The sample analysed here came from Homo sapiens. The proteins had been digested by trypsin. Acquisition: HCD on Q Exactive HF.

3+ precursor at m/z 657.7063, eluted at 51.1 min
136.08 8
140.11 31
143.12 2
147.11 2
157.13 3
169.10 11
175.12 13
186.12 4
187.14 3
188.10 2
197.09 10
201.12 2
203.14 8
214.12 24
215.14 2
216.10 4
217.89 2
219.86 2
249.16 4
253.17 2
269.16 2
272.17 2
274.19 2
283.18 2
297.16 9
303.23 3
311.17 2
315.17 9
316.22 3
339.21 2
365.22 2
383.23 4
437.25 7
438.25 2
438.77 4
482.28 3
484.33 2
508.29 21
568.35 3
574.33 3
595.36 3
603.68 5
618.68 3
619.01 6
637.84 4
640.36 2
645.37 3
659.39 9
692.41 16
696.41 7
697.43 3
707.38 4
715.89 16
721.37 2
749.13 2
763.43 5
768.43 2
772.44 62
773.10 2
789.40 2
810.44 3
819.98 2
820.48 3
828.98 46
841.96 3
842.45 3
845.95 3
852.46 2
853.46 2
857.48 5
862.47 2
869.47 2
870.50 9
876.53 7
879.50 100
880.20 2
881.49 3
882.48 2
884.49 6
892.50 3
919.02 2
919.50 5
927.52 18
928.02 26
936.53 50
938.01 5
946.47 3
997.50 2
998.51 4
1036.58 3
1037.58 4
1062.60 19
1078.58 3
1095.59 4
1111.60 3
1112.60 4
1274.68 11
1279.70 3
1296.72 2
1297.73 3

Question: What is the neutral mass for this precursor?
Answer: Taking the proton mass 1.00728 off the m/z and then multiplying by 3 gives 1970.097 Da.

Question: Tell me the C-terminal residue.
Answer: R (arginine).

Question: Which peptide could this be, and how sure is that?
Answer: VNTLIRPDGEK(prop)K(prop)AYVR
Confidence in the match: 90%

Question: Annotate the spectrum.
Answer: immonium Y = 136.08, y1 = 175.12, a2 = 186.12, internal TL-CO = 187.14, internal NT-CO = 188.10, b2-NH3 = 197.09, b2 = 214.12, internal TL = 215.14, internal NT = 216.10, y2 = 274.19, b3-H2O = 297.16, b3 = 315.17, y3 = 437.25, y6++ = 438.77, internal IRPD = 482.28, y4 = 508.29, y10++ = 637.84, y5 = 692.41, y11-NH3++ = 707.38, y11++ = 715.89, y12-H2O++ = 763.43, y12++ = 772.44, y13-H2O++ = 819.98, y13-H2O++ isotope = 820.48, y13++ = 828.98, y14-H2O++ = 870.50, y6 = 876.53, y14++ = 879.50, b8-NH3 = 892.50, y15-H2O++ = 927.52, y15-NH3++ = 928.02, y15++ = 936.53, y8 = 1062.60, b10 = 1095.59, y10 = 1274.68, b11 = 1279.70

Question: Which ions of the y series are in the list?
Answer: y1, y2, y3, y4, y5, y6, y8, y10, y11, y12, y13, y14 and y15.